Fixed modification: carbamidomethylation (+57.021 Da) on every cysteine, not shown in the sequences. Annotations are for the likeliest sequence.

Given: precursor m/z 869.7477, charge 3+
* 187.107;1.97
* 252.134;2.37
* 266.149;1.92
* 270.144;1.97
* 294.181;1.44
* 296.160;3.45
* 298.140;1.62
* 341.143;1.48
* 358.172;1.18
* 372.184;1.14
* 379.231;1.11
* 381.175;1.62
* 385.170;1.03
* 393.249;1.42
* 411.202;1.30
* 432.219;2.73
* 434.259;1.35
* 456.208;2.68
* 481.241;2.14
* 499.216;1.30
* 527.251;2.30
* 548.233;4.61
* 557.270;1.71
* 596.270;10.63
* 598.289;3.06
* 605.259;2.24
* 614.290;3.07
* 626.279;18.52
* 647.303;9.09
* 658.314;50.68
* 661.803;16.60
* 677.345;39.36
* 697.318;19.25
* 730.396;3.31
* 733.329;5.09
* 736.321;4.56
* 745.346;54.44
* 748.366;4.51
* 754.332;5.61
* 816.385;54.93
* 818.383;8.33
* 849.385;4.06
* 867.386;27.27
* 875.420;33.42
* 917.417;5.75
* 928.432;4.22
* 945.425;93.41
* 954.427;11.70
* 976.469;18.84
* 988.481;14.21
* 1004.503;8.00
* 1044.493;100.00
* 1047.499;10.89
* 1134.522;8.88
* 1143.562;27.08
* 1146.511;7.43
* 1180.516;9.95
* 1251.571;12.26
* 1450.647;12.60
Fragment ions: 432.219 = y4; 658.314 = y6; 745.346 = y7; 816.385 = y8; 945.425 = y9; 1044.493 = y10; 1143.562 = y11; 548.233 = b5; 647.303 = b6; 867.386 = b8; 954.427 = b9; 1180.516 = b11; 298.140 = int. PEA; 385.170 = int. SPEA
Call: VGDEFVGYSPEAAAAVVEASPEAEGR
Match probability: 0.99
Modifications: none
Elemental formula: C113H171N29O42
Calculated monoisotopic mass: 2606.2136 Da
Share of listed intensity explained: 58%
Cleavages seen: 12 of 25
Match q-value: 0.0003
Taxon: Clavibacter nebraskensis
Order not fixed by the main ion series: V1-F5, G7-Y8, P10-E11, P21-E22, A23-R26

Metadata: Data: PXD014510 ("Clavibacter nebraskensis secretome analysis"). Sample source (organism): Clavibacter nebraskensis NCPPB 2581. Cells removed by centrifugation and filtration; filtrate concentrated (10 kDa), TCA-acetone precipitation, reduction, alkylation, dialysis, trypsin digestion, C18 desalting; nanoLC (C18, 120 min gradient) Q Exactive. Digest: trypsin. The instrument used was Q Exactive.